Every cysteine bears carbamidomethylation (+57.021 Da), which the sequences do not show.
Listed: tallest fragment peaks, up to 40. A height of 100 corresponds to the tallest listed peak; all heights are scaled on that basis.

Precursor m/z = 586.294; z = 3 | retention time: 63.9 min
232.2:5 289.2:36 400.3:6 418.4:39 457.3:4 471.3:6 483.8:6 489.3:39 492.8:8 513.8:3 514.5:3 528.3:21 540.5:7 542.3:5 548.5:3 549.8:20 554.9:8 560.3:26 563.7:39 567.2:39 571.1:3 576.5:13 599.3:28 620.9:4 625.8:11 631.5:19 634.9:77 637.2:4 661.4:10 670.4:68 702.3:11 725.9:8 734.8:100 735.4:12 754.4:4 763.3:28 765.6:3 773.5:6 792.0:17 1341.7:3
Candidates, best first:
1. GRGLGGESGAAAAAAAAEGGR, possible
2. GRGIGGESGAAAAAAAAEGGR, possible
Leucine and isoleucine cannot be told apart here.
Neutral mass: 1755.860 Da
Annotated peaks, taking the likeliest candidate:
232.2,y2
289.2,y3
400.3,y4-H2O
418.4,y4
457.3,b11++
471.3,y5-H2O
483.8,b12-H2O++
489.3,y5
492.8,b12++
528.3,b13++
542.3,y6-H2O
554.9,b14-H2O++
560.3,y6
563.7,b14++
599.3,b15++ or a7
625.8,b16-H2O++
631.5,y7
634.9,b16++
661.4,b17-H2O++
670.4,b17++
702.3,y8
725.9,b18-H2O++
734.8,b18++
763.3,b19++ or y19-H2O++
773.5,y9
792.0,b20++

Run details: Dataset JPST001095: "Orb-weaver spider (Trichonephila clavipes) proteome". Sample organism: Trichonephila clavipes. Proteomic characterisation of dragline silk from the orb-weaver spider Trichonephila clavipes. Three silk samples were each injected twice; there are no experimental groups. Recorded for this sample: material: dragline silk. Digestion of the proteins employed trypsin. Instrument used: LTQ Orbitrap. Low-resolution MS/MS; allow 0.5 m/z on fragment masses.